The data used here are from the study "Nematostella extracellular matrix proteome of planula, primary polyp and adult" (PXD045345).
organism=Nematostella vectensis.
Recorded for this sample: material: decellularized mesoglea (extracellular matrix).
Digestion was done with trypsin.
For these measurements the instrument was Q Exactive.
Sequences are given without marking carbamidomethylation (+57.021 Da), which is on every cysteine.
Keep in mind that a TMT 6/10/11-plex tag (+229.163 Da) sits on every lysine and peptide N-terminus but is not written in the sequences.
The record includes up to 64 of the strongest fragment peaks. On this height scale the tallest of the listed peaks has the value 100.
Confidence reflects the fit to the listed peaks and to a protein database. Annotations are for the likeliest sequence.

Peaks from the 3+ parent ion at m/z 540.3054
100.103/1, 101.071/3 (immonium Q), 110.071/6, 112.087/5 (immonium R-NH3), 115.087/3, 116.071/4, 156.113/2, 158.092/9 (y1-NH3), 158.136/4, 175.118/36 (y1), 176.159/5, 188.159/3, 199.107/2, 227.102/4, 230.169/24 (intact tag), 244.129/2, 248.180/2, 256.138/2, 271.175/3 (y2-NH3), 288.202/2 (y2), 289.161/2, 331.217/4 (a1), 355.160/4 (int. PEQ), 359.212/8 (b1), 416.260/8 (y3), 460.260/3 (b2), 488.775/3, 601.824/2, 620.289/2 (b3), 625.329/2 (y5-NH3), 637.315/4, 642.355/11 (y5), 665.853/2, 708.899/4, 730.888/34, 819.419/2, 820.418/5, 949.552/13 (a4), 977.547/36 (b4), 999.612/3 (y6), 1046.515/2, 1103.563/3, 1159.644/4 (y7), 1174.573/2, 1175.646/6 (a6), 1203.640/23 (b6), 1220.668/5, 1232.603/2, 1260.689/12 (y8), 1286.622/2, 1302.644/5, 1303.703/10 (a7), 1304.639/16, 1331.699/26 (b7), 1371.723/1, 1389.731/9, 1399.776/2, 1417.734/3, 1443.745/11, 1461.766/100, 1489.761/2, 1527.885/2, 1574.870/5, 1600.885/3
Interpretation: ETCKPEQIR
Confidence: 99%
Other candidates: none
Modified residues: only the fixed ones
Theoretical neutral mass: 1617.8914 Da
Backbone bonds with an ion: 7 of 8
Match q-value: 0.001
Source protein: MRH domain-containing protein (NEMVEDRAFT_v1g238581, A7RIP3)
Order not fixed by the main ion series: P5-E6